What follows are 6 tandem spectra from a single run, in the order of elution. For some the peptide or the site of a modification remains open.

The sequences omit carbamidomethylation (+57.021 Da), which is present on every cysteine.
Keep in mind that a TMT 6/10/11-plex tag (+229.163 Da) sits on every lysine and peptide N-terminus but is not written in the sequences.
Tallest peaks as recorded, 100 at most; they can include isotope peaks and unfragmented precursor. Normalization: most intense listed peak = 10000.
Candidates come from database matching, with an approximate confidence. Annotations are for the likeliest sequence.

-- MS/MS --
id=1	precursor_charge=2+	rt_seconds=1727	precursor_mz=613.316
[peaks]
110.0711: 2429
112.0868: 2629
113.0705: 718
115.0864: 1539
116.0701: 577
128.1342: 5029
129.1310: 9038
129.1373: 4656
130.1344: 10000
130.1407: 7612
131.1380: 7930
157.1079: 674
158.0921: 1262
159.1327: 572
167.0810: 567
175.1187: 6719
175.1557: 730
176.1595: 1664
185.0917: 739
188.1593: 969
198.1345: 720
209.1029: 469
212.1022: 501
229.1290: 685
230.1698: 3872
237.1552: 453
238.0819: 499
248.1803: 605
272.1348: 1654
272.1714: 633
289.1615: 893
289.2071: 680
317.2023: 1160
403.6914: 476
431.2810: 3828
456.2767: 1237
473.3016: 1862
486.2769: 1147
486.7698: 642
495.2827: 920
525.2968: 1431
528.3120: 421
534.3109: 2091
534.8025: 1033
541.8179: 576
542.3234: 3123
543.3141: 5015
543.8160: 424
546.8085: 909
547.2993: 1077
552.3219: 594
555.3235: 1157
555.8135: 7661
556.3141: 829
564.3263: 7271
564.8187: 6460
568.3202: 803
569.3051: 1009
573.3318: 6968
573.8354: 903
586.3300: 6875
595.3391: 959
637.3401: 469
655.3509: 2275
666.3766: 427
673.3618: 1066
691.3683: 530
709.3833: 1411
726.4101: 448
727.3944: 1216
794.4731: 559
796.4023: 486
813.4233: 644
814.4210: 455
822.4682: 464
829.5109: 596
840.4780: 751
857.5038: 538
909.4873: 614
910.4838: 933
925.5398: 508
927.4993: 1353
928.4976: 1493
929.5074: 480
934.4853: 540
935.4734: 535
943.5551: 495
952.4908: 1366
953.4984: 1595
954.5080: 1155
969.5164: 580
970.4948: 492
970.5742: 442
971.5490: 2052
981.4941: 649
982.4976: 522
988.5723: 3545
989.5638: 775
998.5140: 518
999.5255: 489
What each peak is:
reporter ion	130.1344
reporter ion	129.1310
reporter ion	131.1380
reporter ion	130.1407
prec-H3PO4++	564.3263
y5	586.3300
y1	175.1187
reporter ion	128.1342
reporter ion	129.1373
whole tag	230.1698
b3-H3PO4	542.3234
imm(R-NH3)	112.0868
y6-H3PO4	655.3509
b2	473.3016
y2-NH3	272.1348
y1-NH3	158.0921
b2-NH3	456.2767
b1	317.2023
y5-NH3	569.3051
y2	289.1615
y5-H2O	568.3202
a1	289.2071
y1-H2O	157.1079
b5-H2O++	403.6914
b5-H3PO4	726.4101
Top hit: SRS(+79.97)PSLNR
Match confidence: 0.99
Modified residues: phosphorylation on S3; Elemental formula: C44[13C]4H86N16[15N]O18P; Theoretical neutral mass: 1224.6179 Da; Bond coverage: 5 of 7; Protein: SH3 and multiple ankyrin repeat domains protein 2 (SHANK2, Q9UPX8); Protein's organism: Homo sapiens; Order not fixed by the main ion series: P4-L6

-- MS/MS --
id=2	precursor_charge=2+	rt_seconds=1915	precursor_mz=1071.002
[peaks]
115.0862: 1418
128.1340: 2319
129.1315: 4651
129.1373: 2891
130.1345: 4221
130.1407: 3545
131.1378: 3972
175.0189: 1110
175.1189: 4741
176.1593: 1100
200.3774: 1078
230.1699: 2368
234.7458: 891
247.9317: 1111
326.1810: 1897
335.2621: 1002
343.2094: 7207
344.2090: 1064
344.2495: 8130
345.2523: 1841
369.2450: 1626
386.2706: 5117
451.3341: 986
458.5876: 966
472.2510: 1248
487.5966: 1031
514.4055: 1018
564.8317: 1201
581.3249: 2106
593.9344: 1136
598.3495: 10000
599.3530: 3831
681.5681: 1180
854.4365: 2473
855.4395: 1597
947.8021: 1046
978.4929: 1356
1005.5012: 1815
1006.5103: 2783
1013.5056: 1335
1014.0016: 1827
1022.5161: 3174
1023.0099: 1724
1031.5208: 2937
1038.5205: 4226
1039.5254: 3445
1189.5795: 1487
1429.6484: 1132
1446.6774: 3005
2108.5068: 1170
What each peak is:
b3	598.3495
y3	343.2094
b1	386.2706
y1	175.1189
reporter ion	129.1315
y10	1038.5205
reporter ion	130.1345
reporter ion	131.1378
b3 iso1	599.3530
reporter ion	130.1407
y10 iso1	1039.5254
reporter ion	129.1373
y8	854.4365
whole tag	230.1699
reporter ion	128.1340
b3-NH3	581.3249
y3-NH3	326.1810
b8-H3PO4	1005.5012
y8 iso1	855.4395
b10-H3PO4	1189.5795
y4	472.2510
y3 iso1	344.2090
Top hit: RPDHSGGS(+79.97)PSPPTSEPAR
Match confidence: 0.85
Modified residues: phosphorylation on S8; Elemental formula: C83[13C]4H139N27[15N]O33P; Theoretical neutral mass: 2139.9902 Da; Bond coverage: 7 of 17; Protein: Smad nuclear-interacting protein 1 (SNIP1, Q8TAD8); Protein's organism: Homo sapiens; Order not fixed by the main ion series: P2-D3, H4-S8, P9-S10, P11-S14, P16-A17

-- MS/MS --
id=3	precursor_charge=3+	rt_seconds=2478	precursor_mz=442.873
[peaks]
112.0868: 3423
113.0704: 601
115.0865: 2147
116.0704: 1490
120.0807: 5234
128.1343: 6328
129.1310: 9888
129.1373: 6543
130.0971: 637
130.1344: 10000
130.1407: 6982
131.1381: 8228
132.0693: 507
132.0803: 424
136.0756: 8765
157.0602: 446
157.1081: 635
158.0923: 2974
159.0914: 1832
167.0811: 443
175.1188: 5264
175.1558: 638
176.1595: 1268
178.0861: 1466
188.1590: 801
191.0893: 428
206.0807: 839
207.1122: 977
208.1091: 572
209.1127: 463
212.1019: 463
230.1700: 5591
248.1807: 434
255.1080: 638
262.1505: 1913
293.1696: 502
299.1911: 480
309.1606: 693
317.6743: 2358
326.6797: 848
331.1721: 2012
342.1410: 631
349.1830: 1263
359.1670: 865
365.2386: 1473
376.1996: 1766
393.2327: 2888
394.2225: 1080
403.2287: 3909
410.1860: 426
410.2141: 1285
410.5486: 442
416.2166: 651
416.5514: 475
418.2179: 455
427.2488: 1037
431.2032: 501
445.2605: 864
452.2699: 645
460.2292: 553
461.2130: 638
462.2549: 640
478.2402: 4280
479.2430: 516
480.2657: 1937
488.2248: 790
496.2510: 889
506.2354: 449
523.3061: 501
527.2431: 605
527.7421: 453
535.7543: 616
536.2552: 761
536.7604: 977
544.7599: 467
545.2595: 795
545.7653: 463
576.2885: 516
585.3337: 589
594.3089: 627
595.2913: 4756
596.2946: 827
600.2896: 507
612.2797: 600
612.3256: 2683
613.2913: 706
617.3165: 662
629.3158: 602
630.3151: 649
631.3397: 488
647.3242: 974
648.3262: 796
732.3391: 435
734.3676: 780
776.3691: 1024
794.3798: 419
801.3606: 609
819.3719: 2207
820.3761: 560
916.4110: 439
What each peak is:
reporter ion	130.1344
reporter ion	129.1310
imm(Y)	136.0756
reporter ion	131.1381
reporter ion	130.1407
reporter ion	129.1373
reporter ion	128.1343
whole tag	230.1700
y1	175.1188
imm(F)	120.0807
b3	595.2913
y4-H3PO4	478.2402
imm(R-NH3)	112.0868
y1-NH3	158.0923
b1	393.2327
y5-H3PO4++	317.6743
y3-H3PO4	331.1721
b2	480.2657
y2	262.1505
b4++	376.1996
a1	365.2386
prec-H3PO4+++	410.2141
internal SDR	359.1670
b3 iso1	596.2946
b4-NH3	734.3676
a2	452.2699
b2-H2O	462.2549
y1-H2O	157.1081
y4-H3PO4 iso1	479.2430
internal SDRF	506.2354
prec-H3PO4+++ iso1	410.5486
Top hit: YSDRFS(+79.97)SR
Match confidence: 0.80
Could also be: YSDRFSS(+79.97)R [0.20]
Localization is not certain.
Protein: Serine/arginine-rich splicing factor 5 (SRSF5, Q13243); Protein's organism: Homo sapiens

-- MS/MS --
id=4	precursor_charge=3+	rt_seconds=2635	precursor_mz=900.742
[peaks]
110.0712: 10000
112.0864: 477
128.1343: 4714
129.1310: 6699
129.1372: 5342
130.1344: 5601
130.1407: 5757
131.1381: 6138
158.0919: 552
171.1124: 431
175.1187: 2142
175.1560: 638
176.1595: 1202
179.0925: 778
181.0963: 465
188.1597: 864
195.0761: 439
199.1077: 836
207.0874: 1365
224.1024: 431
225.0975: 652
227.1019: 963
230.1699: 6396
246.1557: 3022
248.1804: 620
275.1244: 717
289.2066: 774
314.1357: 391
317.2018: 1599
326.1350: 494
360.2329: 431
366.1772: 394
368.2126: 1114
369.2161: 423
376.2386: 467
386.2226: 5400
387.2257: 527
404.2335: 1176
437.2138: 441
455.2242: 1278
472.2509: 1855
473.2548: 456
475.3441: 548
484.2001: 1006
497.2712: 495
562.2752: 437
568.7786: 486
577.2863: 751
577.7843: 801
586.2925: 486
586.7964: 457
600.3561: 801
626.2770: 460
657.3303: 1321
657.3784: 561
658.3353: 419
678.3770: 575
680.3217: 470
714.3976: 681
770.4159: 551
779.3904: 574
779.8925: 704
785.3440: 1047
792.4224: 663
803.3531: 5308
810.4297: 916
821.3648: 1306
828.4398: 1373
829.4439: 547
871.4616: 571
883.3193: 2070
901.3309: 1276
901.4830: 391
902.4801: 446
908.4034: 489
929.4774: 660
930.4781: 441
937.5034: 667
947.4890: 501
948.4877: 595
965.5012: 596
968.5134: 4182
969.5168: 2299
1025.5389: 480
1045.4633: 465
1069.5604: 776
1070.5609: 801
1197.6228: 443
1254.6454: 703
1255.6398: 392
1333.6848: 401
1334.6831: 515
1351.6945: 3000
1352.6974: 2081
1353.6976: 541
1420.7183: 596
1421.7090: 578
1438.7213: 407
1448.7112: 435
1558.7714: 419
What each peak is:
imm(H)	110.0712
reporter ion	129.1310
whole tag	230.1699
reporter ion	131.1381
reporter ion	130.1407
reporter ion	130.1344
b2-H3PO4	386.2226
reporter ion	129.1372
reporter ion	128.1343
y9	968.5134
y2	246.1557
y13	1351.6945
y9 iso1	969.5168
y1	175.1187
y13 iso1	1352.6974
y4	472.2509
b1	317.2018
y6	657.3303
y4-NH3	455.2242
b2	484.2001
internal PE	227.1019
b6-H3PO4	810.4297
internal TP	199.1077
y10 iso1	1070.5609
y10	1069.5604
a1	289.2066
internal HH	275.1244
y15-H3PO4++ iso1	779.8925
y12	1254.6454
y14-H3PO4	1420.7183
b7-H3PO4 iso1	948.4877
y15-H3PO4++	779.3904
y8	871.4616
y1-NH3	158.0919
y7	770.4159
y13 iso2	1353.6976
b2-H3PO4 iso1	387.2257
y13-H2O iso1	1334.6831
b7-H3PO4	947.4890
internal PTLGQ	497.2712
b6	908.4034
imm(R-NH3)	112.0864
b4	680.3217
internal TP-H2O	181.0963
b7	1045.4633
b9-H3PO4++	626.2770
y4 iso1	473.2548
y11	1197.6228
internal PVNNH	562.2752
internal LG	171.1124
y6 iso1	658.3353
y13-H2O	1333.6848
y12 iso1	1255.6398
Top hit: SS(+79.97)PVNNHHS(+79.97)PGQTPTLGQPEAR
Match confidence: 0.98
Modified residues: phosphorylation on S2 and phosphorylation on S9; Elemental formula: C104[13C]4H173N34[15N]O42P2; Theoretical neutral mass: 2699.2057 Da; Bond coverage: 16 of 21; Order not fixed by the main ion series: P3-V4, H8-S9, G17-Q18, P19-E20

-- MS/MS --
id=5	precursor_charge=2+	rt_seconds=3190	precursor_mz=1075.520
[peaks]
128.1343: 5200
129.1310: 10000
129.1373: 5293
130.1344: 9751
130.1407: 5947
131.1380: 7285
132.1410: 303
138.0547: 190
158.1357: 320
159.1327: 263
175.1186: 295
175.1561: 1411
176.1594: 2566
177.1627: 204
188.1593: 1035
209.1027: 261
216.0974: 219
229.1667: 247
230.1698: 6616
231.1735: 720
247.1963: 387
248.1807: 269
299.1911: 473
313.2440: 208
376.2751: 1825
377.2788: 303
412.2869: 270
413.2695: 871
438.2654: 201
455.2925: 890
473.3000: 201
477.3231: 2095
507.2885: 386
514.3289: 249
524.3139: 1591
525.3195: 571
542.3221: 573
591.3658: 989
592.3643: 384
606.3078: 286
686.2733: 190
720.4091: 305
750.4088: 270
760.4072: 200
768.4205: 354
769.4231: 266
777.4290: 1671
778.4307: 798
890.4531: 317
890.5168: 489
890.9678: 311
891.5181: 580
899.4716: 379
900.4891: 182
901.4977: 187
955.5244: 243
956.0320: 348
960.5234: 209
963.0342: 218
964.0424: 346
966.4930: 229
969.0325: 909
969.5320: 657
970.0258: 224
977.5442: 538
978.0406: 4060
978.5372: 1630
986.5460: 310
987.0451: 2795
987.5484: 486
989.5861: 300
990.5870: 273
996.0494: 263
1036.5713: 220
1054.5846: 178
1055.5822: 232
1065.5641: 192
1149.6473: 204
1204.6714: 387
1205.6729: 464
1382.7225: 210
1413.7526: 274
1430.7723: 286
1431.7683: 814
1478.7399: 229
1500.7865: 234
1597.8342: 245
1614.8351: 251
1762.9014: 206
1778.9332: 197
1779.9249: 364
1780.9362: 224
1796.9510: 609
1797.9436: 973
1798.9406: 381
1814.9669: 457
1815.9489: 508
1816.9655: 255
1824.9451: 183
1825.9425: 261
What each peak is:
reporter ion	129.1310
reporter ion	130.1344
reporter ion	131.1380
whole tag	230.1698
reporter ion	130.1407
reporter ion	129.1373
reporter ion	128.1343
y2	477.3231
y1	376.2751
y5	777.4290
y3	591.3658
b2-H2O	455.2925
y5 iso1	778.4307
whole tag iso1	231.1735
b3-H3PO4	542.3221
y6	890.5168
y3 iso1	592.3643
b5-H3PO4	768.4205
y4	720.4091
y1 iso1	377.2788
reporter ion iso1	132.1410
y7	989.5861
y7 iso1	990.5870
b5-H3PO4 iso1	769.4231
b2	473.3000
y5-NH3	760.4072
Top hit: SRS(+79.97)PES(+79.97)QVIGENTK
Match confidence: 0.90
Could also be: S(+79.97)RS(+79.97)PESQVIGENTK [0.10]
Localization is not certain.
Modified residues: phosphorylation on S3 and phosphorylation on S6; Elemental formula: C78[13C]8H148N22[15N]2O35P2; Theoretical neutral mass: 2149.0223 Da; Bond coverage: 8 of 13; Protein: Isoform 2 of Zinc finger Ran-binding domain-containing protein 2 (ZRANB2, O95218-2); Protein's organism: Homo sapiens; Order not fixed by the main ion series: S1-R2, S3-Q7

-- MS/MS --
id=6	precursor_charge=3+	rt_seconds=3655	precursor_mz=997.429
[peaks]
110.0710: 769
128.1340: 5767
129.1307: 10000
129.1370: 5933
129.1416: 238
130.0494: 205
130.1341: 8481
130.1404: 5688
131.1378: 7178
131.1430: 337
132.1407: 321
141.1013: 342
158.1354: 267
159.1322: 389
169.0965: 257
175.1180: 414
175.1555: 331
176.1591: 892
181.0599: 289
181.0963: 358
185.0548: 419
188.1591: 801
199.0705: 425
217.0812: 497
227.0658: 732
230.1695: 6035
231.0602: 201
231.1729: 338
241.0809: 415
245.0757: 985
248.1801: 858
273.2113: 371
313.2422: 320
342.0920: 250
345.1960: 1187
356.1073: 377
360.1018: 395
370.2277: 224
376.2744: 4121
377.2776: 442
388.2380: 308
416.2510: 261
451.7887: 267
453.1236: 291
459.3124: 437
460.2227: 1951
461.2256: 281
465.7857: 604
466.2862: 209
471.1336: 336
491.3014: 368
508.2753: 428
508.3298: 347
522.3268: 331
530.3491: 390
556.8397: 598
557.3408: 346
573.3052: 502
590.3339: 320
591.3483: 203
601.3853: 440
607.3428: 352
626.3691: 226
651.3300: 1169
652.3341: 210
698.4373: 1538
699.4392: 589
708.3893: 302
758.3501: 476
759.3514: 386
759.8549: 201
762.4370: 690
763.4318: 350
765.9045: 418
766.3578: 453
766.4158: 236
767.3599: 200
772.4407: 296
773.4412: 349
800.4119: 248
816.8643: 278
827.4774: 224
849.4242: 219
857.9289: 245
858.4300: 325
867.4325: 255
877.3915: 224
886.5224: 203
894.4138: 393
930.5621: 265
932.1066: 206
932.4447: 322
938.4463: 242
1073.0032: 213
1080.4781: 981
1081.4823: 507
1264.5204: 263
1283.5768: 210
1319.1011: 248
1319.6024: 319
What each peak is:
reporter ion	129.1307
reporter ion	130.1341
reporter ion	131.1378
whole tag	230.1695
reporter ion	129.1370
reporter ion	128.1340
reporter ion	130.1404
y1	376.2744
b2	460.2227
b1	345.1960
y3	651.3300
y7	1080.4781
b4++	465.7857
b6-H3PO4++	556.8397
y7 iso1	1081.4823
b3	573.3052
y4	766.3578
y1 iso1	377.2776
b10-H3PO4++	765.9045
y5	894.4138
y2	491.3014
b6-H3PO4++ iso1	557.3408
whole tag iso1	231.1729
reporter ion	131.1430
b5++	522.3268
reporter ion iso1	132.1407
b9-H3PO4++	708.3893
b2 iso1	461.2256
b4	930.5621
y9-H3PO4	1264.5204
reporter ion	129.1416
y5-NH3	877.3915
y3 iso1	652.3341
b4++ iso1	466.2862
y4 iso1	767.3599
Top hit: DDLKLS(+79.97)SSEDS(+79.97)DGEQDCDK
Match confidence: 0.85
Could also be: DDLKLSS(+79.97)SEDS(+79.97)DGEQDCDK [0.10]
Localization is not certain.
Modified residues: phosphorylation on S6 and phosphorylation on S11; Elemental formula: C106[13C]12H193N26[15N]3O54P2S; Theoretical neutral mass: 2989.2757 Da; Bond coverage: 11 of 18; Protein: AF4/FMR2 family member 4 (AFF4, Q9UHB7); Protein's organism: Homo sapiens; Order not fixed by the main ion series: S6-D12, G13-E14

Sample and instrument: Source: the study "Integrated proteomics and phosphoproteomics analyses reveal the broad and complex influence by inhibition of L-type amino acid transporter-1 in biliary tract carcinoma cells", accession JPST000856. The sample was prepared from Homo sapiens. Recorded for this sample: strain: KKU-100; material: biliary tract cancer cells; extract: IMAC phosphopeptide enrichment. The protease used was trypsin. The instrument used was Q Exactive.